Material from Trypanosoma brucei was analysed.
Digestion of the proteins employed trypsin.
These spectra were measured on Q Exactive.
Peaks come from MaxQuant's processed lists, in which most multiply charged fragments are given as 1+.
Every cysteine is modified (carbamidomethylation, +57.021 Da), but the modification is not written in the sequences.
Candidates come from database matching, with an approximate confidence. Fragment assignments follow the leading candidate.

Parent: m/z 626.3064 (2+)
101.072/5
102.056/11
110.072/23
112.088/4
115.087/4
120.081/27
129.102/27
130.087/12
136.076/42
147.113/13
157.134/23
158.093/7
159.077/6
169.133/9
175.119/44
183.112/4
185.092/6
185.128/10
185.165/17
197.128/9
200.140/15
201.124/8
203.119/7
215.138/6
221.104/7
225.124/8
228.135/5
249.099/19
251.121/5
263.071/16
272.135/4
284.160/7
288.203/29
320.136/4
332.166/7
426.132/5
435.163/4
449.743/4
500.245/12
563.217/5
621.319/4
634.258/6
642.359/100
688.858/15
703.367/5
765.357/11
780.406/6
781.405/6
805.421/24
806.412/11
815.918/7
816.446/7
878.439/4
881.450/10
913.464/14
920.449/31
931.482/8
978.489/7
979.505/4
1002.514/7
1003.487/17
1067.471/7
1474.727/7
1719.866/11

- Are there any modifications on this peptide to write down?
  Yes. Modification entry: oxidation on M3.

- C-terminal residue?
  Arginine (R).

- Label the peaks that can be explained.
  y1 (175.119) | y2 (288.203) | y5 (642.359) | y6 (805.421) | y7 (920.449) | b2 (185.128) | b3 (332.166) | y1-NH3 (158.093) | y8-CH4SO (1003.487) | a2 (157.134) | M(ox)D internal (263.071) | M(ox)DY internal (426.132) | imm. Q (101.072) | imm. E (102.056) | imm. R-NH3 (112.088) | imm. Y (136.076)

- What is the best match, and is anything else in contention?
  1. ALM(ox)DYPEQIR, probability 0.99